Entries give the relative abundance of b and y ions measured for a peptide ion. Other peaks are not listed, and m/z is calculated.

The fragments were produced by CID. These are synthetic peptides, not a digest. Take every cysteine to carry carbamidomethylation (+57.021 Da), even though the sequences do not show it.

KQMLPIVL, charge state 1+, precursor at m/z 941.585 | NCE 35
441.307 = 120 = y4
501.285 = 320 = b4
554.391 = 100 = y5
598.338 = 30 = b5
685.432 = 30 = y6
711.422 = 230 = b6
810.491 = 1000 = b7
813.490 = 40 = y7

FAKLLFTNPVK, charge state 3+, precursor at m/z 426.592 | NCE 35
147.113 = 90 = y1
219.113 = 150 = b2
229.142 = 50 = y4^2+
246.181 = 20 = y2
279.666 = 140 = y5^2+
287.192 = 190 = b5^2+
343.234 = 530 = y3
347.208 = 310 = b3
353.200 = 320 = y6^2+
360.726 = 420 = b6^2+
409.742 = 170 = y7^2+
411.250 = 620 = b7^2+
457.277 = 380 = y4
460.292 = 180 = b4
466.284 = 20 = y8^2+
468.271 = 130 = b8^2+
516.797 = 100 = b9^2+
530.332 = 360 = y9^2+
558.325 = 1000 = y5
565.850 = 570 = y10^2+
573.376 = 400 = b5
705.393 = 310 = y6
720.444 = 180 = b6
821.492 = 40 = b7
935.535 = 20 = b8

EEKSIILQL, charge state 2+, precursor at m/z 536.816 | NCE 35
259.092 = 34 = b2
260.160 = 483 = y2
373.245 = 828 = y3
387.187 = 34 = b3
407.773 = 69 = y7^2+
471.269 = 1000 = b8^2+
472.295 = 69 = y8^2+
486.329 = 310 = y4
587.304 = 103 = b5
686.445 = 103 = y6
700.388 = 276 = b6
813.472 = 276 = b7
814.540 = 172 = y7
941.530 = 138 = b8

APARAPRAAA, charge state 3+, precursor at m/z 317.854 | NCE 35
169.097 = 50 = b2
234.140 = 17 = b5^2+
392.233 = 500 = y8^2+
431.754 = 100 = b9^2+
440.759 = 1000 = y9^2+

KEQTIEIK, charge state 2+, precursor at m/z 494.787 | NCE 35
147.113 = 185 = y1
244.129 = 74 = b4^2+
251.665 = 74 = y4^2+
258.145 = 148 = b2
260.197 = 704 = y2
365.193 = 111 = b6^2+
386.203 = 37 = b3
389.239 = 148 = y3
421.735 = 222 = b7^2+
430.740 = 148 = y7^2+
487.251 = 741 = b4
502.324 = 37 = y4
600.335 = 111 = b5
603.371 = 185 = y5
729.378 = 815 = b6
731.430 = 407 = y6
842.462 = 963 = b7
860.472 = 1000 = y7

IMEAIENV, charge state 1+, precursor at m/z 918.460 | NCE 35
361.172 = 40 = y3
374.174 = 90 = b3
445.212 = 470 = b4
474.256 = 150 = y4
545.293 = 150 = y5
558.296 = 760 = b5
674.336 = 240 = y6
687.338 = 930 = b6
801.381 = 1000 = b7
805.376 = 30 = y7

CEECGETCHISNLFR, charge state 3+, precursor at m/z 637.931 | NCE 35
290.081 = 170 = b2
322.187 = 30 = y2
375.219 = 10 = y6^2+
419.123 = 100 = b3
435.271 = 30 = y3
443.748 = 50 = y7^2+
523.764 = 40 = y8^2+
549.314 = 40 = y4
574.287 = 310 = y9^2+
579.154 = 50 = b4
582.181 = 70 = b9^2+
667.320 = 390 = y11^2+
682.239 = 20 = b11^2+
739.261 = 50 = b12^2+
747.335 = 530 = y12^2+
749.430 = 110 = y6
765.218 = 30 = b6
795.803 = 20 = b13^2+
811.856 = 1000 = y13^2+
866.266 = 10 = b7
869.337 = 20 = b14^2+
876.377 = 70 = y14^2+
886.489 = 30 = y7
1026.296 = 20 = b8
1046.520 = 10 = y8
1147.568 = 20 = y9